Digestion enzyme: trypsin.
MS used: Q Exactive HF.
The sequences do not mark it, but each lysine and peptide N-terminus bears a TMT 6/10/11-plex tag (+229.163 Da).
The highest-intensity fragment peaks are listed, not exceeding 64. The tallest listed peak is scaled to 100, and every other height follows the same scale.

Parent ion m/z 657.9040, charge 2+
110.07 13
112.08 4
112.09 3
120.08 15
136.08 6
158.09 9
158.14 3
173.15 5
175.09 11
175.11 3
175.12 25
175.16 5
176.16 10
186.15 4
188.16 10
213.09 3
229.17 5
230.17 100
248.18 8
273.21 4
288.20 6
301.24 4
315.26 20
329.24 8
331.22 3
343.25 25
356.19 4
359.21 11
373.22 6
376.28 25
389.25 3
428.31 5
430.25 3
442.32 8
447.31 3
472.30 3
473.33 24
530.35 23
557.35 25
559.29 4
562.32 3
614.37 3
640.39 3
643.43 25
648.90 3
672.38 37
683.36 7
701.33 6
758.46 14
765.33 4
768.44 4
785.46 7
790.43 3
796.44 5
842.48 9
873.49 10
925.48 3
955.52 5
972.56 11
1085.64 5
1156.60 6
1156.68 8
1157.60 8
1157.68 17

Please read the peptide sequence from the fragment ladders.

With a charge of 2+, the precursor at m/z 657.9040 amounts to 1313.793 Da as a neutral molecule.

y series read C-terminus first; origin at water plus a proton (19.018):
y1 376.28: +357.26 = K(+229.16)
y2 473.33: +97.05 = P
y3 530.35: +57.02 = G
y4 643.43: +113.08 = L/I
y5 758.46: +115.03 = D
y6 873.49: +115.03 = D
y7 972.56: +99.07 = V
Going from the last y ion to the whole peptide (MH+): 342.24 = L/I with the terminal +229.16

b ions read from the N-terminal end; the starting point is a proton (1.007):
b1 343.25: +342.24 = L/I with the terminal +229.16
b2 442.32: +99.07 = V
b3 557.35: +115.03 = D
b4 672.38: +115.03 = D
b5 785.46: +113.08 = L/I
b6 842.48: +57.02 = G
Final b -> MH+ less water: 454.31 = a gap consistent with K(+229.16) + P

Peptide matched to the spectrum: IVDDLGPK, computed mass 1313.796 Da. Note that the steps do not separate L from I.

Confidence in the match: 0.99
Labelled peaks: y1 +K (376.28); y2 +P (473.33); y3 +G (530.35); y4 +L (643.43); y5 +D (758.46); y6 +D (873.49); y7 +V (972.56); b1 +I (343.25); b2 +V (442.32); b3 +D (557.35); b4 +D (672.38); b5 +L (785.46); b6 +G (842.48); y7-NH3 (955.52); a1 (315.26); precursor-H2O 2+ (648.90); intact tag (230.17)